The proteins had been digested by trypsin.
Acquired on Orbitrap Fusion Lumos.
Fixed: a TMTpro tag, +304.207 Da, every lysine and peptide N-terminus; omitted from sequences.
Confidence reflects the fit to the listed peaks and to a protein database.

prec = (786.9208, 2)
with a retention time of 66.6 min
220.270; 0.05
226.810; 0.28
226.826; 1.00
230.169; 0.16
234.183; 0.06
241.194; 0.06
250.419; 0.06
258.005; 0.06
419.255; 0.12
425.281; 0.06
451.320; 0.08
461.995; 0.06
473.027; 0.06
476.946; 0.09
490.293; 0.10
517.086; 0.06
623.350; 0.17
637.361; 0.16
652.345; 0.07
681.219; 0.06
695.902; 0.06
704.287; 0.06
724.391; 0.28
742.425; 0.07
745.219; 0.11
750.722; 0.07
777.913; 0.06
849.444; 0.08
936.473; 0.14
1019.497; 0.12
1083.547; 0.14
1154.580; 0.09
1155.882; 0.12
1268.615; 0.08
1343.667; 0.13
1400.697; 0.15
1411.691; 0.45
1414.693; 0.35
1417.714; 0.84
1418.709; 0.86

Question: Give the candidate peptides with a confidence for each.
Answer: NAFSPESYVVR (high, 99%)

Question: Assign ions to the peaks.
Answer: 724.391 [b4], 623.350 [y5], 637.361 [b3], 936.473 [y8], 1083.547 [y9], 419.255 [b1], 490.293 [b2], 1154.580 [y10], 849.444 [y7], 777.913 [parent-H2O^2]